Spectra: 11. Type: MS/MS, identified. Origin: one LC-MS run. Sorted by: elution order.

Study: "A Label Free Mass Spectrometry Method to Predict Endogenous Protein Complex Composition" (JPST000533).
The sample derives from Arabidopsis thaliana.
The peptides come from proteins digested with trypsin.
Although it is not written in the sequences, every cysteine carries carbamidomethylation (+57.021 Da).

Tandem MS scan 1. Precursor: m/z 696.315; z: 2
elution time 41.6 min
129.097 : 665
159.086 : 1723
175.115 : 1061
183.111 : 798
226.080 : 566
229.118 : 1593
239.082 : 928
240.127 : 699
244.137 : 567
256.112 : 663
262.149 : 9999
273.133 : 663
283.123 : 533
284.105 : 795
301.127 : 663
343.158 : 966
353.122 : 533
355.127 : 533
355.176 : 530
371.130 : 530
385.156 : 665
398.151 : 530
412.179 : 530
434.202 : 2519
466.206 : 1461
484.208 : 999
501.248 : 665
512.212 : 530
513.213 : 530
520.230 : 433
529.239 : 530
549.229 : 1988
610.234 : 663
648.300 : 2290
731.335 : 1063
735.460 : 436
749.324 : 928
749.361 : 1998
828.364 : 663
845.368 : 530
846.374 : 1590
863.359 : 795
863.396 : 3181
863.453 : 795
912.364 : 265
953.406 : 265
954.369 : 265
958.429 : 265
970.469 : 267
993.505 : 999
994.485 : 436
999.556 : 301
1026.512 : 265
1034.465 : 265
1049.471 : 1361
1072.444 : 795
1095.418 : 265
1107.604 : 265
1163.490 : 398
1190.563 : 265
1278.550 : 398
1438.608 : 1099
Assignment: LDNWNTVDGDSR
Chance of being right: 99%
Measured neutral mass: 1390.615 Da | Order not shown by the fragments: N5-T6, G9-D10
Peak annotations: 175.12 = y1; 229.12 = b2; 244.14 = y2-18; 262.15 = y2; 343.16 = b3; 434.20 = y4; 501.25 = a4; 512.21 = b4-17; 529.24 = b4; 549.23 = y5; 648.30 = y6; 731.34 = y7-18; 845.37 = y8-18; 846.37 = y8-17; 863.40 = y8; 958.43 = b8; 1049.47 = y9; 1163.49 = y10; 1278.55 = y11

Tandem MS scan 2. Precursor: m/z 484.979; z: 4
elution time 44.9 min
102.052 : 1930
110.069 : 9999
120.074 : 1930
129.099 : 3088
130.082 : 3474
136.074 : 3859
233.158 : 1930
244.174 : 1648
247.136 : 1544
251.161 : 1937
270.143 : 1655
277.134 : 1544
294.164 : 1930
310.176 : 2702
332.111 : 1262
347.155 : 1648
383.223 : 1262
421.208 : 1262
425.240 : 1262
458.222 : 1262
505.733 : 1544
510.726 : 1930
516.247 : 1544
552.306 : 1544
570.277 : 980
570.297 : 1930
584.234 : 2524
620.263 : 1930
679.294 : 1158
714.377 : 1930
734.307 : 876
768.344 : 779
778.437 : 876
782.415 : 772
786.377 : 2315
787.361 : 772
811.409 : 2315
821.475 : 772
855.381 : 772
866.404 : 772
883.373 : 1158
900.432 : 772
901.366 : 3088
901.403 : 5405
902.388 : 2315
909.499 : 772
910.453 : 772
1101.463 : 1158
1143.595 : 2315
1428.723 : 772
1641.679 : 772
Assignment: HRFETDDHEAFIEYK
Chance of being right: 99%
Measured neutral mass: 1935.887 Da | Order not shown by the fragments: F3-E4, T5-D7, H8-E9, A10-F11, I12-E13, Y14-K15
Peak annotations: 110.07 = immonium H; 136.07 = immonium Y; 277.13 = b4-17(2+); 294.16 = b2; 310.18 = y2; 332.11 = internal TDD; 421.21 = y3-18; 510.73 = b8-18(2+); 552.31 = y4; 570.28 = b4; 584.23 = b9(2+); 768.34 = b6-18; 883.37 = b7-18; 900.43 = y14(2+); 901.37 = b7

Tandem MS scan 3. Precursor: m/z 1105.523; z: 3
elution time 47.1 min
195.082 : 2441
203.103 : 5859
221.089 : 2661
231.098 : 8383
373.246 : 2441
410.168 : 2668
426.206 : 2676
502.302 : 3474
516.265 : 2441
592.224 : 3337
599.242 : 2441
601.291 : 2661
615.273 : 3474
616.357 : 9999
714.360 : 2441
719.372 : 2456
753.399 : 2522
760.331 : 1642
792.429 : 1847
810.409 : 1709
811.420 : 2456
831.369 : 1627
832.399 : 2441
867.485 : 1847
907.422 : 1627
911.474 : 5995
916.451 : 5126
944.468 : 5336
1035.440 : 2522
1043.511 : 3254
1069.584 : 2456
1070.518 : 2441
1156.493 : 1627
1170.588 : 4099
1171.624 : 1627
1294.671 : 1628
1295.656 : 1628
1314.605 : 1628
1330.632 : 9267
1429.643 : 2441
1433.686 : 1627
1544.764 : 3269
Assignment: TEVGYSHGIVHNPSYEDVCTGTTGHNEVVR
Chance of being right: 90%
Measured neutral mass: 3313.547 Da | Order not shown by the fragments: T1-E2, V3-G8, I9-V10, H11-V18, T20-T22, H25-N26, E27-R30
Peak annotations: 203.10 = a2; 231.10 = b2; 502.30 = y4; 592.22 = internal PSYED; 753.40 = y6; 810.41 = y7; 831.37 = b8; 911.47 = y8; 1043.51 = b10; 1170.59 = y11; 1330.63 = y12

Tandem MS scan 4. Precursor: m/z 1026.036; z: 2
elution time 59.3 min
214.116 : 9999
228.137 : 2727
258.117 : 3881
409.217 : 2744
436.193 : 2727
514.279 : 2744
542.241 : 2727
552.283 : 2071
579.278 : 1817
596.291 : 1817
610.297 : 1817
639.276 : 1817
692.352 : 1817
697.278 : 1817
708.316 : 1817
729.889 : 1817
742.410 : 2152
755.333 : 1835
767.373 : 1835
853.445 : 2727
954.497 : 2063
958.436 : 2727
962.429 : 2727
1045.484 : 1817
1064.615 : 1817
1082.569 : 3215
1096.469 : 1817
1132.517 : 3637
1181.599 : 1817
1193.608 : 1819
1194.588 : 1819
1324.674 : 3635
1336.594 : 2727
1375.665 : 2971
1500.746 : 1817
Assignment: VNLTNANLEGATVTGNTSFK
Chance of being right: 90%
Measured neutral mass: 2050.057 Da | Order not shown by the fragments: V1-N2, L3-N7, L8-E9, G10-A11, V13-K20
Peak annotations: 214.12 = b2; 579.28 = y5-17; 853.45 = y8; 954.50 = y9; 1082.57 = y11; 1181.60 = b12-17; 1194.59 = y12-17; 1324.67 = y13

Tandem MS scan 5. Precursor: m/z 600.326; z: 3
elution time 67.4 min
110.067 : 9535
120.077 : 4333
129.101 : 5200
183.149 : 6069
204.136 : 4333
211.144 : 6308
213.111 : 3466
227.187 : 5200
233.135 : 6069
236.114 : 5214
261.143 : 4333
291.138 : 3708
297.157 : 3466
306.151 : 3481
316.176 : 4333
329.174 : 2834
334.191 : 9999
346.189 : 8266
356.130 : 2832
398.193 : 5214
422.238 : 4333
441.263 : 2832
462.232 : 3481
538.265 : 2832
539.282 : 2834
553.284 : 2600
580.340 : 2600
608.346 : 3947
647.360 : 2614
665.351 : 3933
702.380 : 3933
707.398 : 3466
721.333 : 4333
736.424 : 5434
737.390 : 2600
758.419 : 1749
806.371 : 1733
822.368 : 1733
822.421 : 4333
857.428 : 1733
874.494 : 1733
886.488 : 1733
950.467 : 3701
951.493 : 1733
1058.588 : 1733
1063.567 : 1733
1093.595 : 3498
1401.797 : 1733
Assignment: M(ox)IHPIVDQLAKDFAGK
Chance of being right: 95%
Measured neutral mass: 1797.956 Da | Order not shown by the fragments: M1-H3, P4-V6, K11-D12, F13-A14, G15-K16
Peak annotations: 129.10 = y1-18; 204.14 = y2; 233.14 = a2; 334.19 = b3-64; 398.19 = b3; 422.24 = y4; 538.27 = y10-17(2+); 647.36 = y6-18; 665.35 = y6; 707.40 = b6; 758.42 = b7-64; 822.42 = b7; 886.49 = b8-64; 950.47 = b8; 1063.57 = b9; 1401.80 = y13

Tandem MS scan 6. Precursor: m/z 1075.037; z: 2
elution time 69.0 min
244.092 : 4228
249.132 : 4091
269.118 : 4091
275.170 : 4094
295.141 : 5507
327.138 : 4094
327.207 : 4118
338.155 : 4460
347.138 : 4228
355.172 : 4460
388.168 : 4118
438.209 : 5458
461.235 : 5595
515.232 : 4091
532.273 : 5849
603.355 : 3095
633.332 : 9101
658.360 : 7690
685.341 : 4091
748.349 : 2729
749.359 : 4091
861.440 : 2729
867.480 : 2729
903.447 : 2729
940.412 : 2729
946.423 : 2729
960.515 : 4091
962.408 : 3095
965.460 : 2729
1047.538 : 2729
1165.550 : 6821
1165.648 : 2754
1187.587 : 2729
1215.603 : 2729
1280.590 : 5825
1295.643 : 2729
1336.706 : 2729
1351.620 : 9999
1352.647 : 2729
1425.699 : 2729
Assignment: GLPSGLCLGSCSVLDTAGEGAK
Chance of being right: 90%
Measured neutral mass: 2148.059 Da | Order not shown by the fragments: G1-C7, G9-C11, G18-E19, G20-K22
Peak annotations: 244.09 = internal GEG; 275.17 = y3; 347.14 = internal CSV; 461.24 = y5; 515.23 = internal PSGLC; 532.27 = y6; 633.33 = y7; 685.34 = b7; 748.35 = y8; 861.44 = y9; 960.52 = y10; 1047.54 = y11; 1351.62 = y14

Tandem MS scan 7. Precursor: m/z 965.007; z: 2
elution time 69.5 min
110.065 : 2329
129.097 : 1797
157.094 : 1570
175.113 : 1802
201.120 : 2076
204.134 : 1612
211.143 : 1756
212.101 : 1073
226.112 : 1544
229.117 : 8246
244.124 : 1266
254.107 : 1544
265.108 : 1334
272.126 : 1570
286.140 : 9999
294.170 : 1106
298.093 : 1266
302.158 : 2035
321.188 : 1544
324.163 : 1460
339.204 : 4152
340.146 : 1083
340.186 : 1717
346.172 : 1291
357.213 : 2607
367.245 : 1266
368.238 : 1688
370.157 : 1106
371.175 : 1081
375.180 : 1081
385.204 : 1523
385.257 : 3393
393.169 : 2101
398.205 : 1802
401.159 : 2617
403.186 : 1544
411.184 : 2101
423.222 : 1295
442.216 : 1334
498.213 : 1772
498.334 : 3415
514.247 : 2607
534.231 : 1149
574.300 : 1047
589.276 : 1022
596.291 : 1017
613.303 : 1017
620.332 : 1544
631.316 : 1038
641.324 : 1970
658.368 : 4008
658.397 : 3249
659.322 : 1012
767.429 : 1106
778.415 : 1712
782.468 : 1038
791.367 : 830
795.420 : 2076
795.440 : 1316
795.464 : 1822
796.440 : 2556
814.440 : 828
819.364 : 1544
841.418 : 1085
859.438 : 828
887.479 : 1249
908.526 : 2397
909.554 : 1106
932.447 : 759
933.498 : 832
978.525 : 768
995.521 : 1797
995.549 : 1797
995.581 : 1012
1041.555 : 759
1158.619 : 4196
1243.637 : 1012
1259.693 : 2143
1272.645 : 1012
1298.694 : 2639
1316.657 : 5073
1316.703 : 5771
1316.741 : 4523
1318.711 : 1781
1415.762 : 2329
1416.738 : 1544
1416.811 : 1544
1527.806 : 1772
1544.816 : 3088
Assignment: LDGVEVGTYSLHCLPLR
Chance of being right: 99%
Measured neutral mass: 1927.999 Da | Order not shown by the fragments: L1-D2, G7-T8, P15-R17
Peak annotations: 201.12 = a2; 229.12 = b2; 272.13 = internal DGV; 286.14 = b3; 357.21 = a4; 367.25 = y3-18; 371.18 = internal CLP; 385.20 = b4; 385.26 = y3; 498.21 = internal SLHC; 498.33 = y4; 514.25 = b5; 658.37 = y5; 778.42 = y6-17; 795.42 = y6; 908.53 = y7; 978.53 = y8-17; 995.55 = y8; 1158.62 = y9; 1316.66 = y11; 1415.76 = y12; 1544.82 = y13

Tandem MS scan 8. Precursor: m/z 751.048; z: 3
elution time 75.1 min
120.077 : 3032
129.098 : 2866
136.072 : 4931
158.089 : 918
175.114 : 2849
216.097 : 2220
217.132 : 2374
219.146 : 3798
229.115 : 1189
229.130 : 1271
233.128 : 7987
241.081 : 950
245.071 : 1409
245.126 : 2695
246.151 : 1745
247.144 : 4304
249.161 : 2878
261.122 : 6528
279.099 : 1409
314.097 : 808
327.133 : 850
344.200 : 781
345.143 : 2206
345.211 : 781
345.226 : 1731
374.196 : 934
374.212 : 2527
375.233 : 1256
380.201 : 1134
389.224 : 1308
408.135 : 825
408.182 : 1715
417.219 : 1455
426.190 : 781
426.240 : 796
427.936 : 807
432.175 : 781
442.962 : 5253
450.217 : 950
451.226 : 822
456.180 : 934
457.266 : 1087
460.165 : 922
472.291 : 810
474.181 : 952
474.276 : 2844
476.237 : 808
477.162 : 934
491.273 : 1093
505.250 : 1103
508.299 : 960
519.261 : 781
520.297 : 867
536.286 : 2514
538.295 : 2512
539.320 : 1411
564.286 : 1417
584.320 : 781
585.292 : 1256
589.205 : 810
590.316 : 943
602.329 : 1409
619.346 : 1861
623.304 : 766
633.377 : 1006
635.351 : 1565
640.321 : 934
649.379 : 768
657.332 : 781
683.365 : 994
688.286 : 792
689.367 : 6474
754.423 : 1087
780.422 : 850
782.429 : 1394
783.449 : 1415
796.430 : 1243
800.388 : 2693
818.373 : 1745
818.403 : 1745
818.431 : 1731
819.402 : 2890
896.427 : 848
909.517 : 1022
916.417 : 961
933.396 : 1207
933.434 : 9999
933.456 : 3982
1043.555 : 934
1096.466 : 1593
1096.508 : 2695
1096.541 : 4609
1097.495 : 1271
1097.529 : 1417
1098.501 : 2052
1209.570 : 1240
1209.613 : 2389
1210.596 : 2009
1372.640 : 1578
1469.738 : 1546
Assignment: VFKYPFPYLYDESQEVAR
Chance of being right: 99%
Measured neutral mass: 2250.122 Da | Order not shown by the fragments: V1-F2, V16-R18
Peak annotations: 219.15 = a2; 229.13 = b2-18; 247.14 = b2; 327.13 = internal ESQ-18; 345.14 = internal ESQ; 345.23 = y3; 374.21 = internal PYL; 375.23 = b3; 474.28 = y4; 505.25 = internal YPFP; 520.30 = b4-18; 536.29 = internal FKYP; 538.30 = b4; 584.32 = y5-18; 585.29 = y5-17; 602.33 = y5; 635.35 = b5; 689.37 = y6; 782.43 = b6; 800.39 = y7-18; 818.40 = y7; 916.42 = y8-17; 933.43 = y8; 1096.51 = y9; 1209.57 = y10; 1372.64 = y11

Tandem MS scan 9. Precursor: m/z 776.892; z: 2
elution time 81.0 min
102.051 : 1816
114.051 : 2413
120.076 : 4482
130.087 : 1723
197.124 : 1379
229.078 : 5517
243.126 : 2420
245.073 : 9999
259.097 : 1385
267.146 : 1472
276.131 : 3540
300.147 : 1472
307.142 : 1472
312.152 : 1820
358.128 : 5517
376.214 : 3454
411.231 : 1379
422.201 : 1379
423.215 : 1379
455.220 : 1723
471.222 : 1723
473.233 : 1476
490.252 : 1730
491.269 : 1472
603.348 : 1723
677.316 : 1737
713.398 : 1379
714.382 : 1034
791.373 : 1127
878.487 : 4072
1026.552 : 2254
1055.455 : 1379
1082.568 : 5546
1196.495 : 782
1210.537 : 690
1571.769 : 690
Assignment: (ac)-ADEIGFFQLNTGAK
Chance of being right: 90%
Measured neutral mass: 1551.769 Da | Order not shown by the fragments: A1-D2, G5-F6, F7-Q8, L9-N10, T11-K14
Peak annotations: 130.09 = y1-17; 229.08 = b2; 358.13 = b3; 376.21 = y4; 473.23 = y5-17; 603.35 = y6; 713.40 = y7-18; 714.38 = y7-17; 878.49 = y8; 1082.57 = y10

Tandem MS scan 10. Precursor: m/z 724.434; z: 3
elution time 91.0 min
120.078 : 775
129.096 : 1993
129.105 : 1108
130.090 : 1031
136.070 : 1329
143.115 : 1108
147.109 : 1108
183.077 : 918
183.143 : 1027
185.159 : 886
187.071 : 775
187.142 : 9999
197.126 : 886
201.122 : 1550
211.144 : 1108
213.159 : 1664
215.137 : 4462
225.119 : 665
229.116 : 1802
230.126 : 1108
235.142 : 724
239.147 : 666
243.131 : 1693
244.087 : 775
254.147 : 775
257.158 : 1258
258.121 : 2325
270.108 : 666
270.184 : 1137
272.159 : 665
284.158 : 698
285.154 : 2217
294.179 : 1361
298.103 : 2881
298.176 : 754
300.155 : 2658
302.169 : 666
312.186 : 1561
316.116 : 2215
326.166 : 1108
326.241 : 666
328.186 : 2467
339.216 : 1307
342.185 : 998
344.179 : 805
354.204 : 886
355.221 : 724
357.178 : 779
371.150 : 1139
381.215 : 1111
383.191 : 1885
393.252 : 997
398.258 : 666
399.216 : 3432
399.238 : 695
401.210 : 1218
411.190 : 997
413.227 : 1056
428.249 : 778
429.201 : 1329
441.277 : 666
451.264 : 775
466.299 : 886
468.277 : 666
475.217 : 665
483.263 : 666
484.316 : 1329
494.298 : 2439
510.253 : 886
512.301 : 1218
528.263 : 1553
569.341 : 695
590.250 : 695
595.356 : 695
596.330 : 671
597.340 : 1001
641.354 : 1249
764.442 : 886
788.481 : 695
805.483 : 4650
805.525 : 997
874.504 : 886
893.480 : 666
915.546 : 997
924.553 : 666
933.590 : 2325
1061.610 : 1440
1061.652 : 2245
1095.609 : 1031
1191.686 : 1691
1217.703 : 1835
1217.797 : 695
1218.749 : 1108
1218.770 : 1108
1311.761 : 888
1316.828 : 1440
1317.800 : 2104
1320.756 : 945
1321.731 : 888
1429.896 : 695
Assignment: TLEADIVIVGVGAKPLTSLFK
Chance of being right: 99%
Measured neutral mass: 2170.280 Da | Order not shown by the fragments: T1-L2, A4-V7, I8-V9, G10-V11, G12-A13, P15-L16, S18-L19, F20-K21
Peak annotations: 187.14 = a2; 197.13 = b2-18; 215.14 = b2; 270.18 = internal IVG; 285.15 = internal GVGA; 294.18 = y2; 298.10 = internal EAD-18; 298.18 = y5(2+); 300.16 = internal ADI; 302.17 = internal LTS; 316.12 = internal EAD; 326.17 = b3-18; 328.19 = internal DIV; 344.18 = b3; 429.20 = internal LEAD; 494.30 = y4; 595.36 = y5; 805.48 = y7; 874.50 = b18-17(2+); 933.59 = y8; 1061.65 = y10; 1217.70 = y12; 1429.90 = y14

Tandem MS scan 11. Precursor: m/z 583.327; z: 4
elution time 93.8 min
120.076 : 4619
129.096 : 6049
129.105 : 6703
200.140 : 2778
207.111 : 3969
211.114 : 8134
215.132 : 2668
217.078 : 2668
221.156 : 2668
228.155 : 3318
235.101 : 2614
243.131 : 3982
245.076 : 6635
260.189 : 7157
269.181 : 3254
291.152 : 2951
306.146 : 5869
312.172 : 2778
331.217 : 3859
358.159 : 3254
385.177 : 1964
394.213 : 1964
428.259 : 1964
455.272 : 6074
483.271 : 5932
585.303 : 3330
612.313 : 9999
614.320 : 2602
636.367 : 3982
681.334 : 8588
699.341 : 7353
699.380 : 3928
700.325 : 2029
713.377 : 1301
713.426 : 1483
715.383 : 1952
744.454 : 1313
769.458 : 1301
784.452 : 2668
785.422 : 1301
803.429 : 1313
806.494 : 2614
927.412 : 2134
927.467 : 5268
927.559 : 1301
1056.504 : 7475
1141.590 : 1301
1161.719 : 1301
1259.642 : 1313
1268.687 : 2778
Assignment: ARPSAESLDELVKQGISFAAKI
Chance of being right: 90%
Measured neutral mass: 2329.279 Da | Order not shown by the fragments: A1-A5, L8-D9, V12-Q14, G15-I16, S17-I22
Peak annotations: 306.15 = internal SFA; 385.18 = internal PSAE; 394.21 = b4-18; 483.27 = b5; 585.30 = b11(2+); 612.31 = b6; 636.37 = y6; 681.33 = b7-18; 699.34 = b7; 806.49 = y8; 927.47 = b9; 1056.50 = b10; 1161.72 = y11